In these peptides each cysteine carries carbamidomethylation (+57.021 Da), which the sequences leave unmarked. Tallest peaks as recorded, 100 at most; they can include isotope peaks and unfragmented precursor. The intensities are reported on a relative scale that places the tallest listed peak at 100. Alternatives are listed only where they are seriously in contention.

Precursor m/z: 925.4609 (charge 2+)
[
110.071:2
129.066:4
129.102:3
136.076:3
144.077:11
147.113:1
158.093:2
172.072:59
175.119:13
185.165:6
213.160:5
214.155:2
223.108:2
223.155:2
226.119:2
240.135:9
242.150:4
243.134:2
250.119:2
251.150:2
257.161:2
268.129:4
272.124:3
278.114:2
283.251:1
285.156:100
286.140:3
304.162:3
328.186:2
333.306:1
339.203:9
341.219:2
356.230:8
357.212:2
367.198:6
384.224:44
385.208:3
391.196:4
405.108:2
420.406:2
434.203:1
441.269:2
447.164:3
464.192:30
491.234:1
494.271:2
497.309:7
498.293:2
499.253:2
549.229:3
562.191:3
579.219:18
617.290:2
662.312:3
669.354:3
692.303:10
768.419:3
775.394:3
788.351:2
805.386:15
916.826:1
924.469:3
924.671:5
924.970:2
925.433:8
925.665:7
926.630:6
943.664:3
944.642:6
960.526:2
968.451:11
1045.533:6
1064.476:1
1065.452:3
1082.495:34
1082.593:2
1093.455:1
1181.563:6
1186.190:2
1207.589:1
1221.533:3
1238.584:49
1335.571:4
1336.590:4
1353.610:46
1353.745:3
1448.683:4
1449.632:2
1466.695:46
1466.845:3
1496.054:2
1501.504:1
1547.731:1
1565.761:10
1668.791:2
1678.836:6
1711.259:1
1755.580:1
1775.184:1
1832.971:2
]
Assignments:
285.156  b(2)
172.072  b(1)
1238.584  y(10)
1353.610  y(11)
1466.695  y(12)
384.224  b(3)
1082.495  y(8)
464.192  y(3)
579.219  y(4)
805.386  y(6)
175.119  y(1)
144.077  a(1)
968.451  y(7)
692.303  y(5)
1565.761  y(13)
356.230  a(3)
497.309  b(4)
1045.533  b(9)
1678.836  y(14)
367.198  b(3)-NH3
185.165  internal LV-CO
1181.563  y(9)
213.160  internal LV
268.129  b(2)-NH3
1448.683  y(12)-H2O
1336.590  y(11)-NH3
391.196  internal NYL
669.354  b(6)
136.076  imm Y
447.164  y(3)-NH3
304.162  y(2)
768.419  b(7)
562.191  y(4)-NH3
385.208  internal VIDG
286.140  internal IDG
272.124  internal DGV
328.186  internal VID
278.114  internal NY
158.093  y(1)-NH3
441.269  internal LVID
250.119  internal NY-CO
257.161  a(2)
405.108  internal DCE
1064.476  y(8)-H2O
434.203  internal GVNY
Putative peptide: (carb)-QLVIDGVNYLIDCER, probability 99%
PTMs: carbamylation on the N-terminus; Share of listed intensity explained: 80%; Backbone bonds with an ion: 14 of 14; Protein: Creatine kinase U-type, mitochondrial (CKMT1A, P12532); Species: Homo sapiens

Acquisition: The sample originates from Homo sapiens. Experimental condition: clinical group: histologically normal; time: fetal; material: placenta; extract: basic reversed-phase peptide fractionation; method: basic reversed-phase fractionation, LTQ Orbitrap Elite; fraction: 19. For these spectra the fragmentation method was HCD.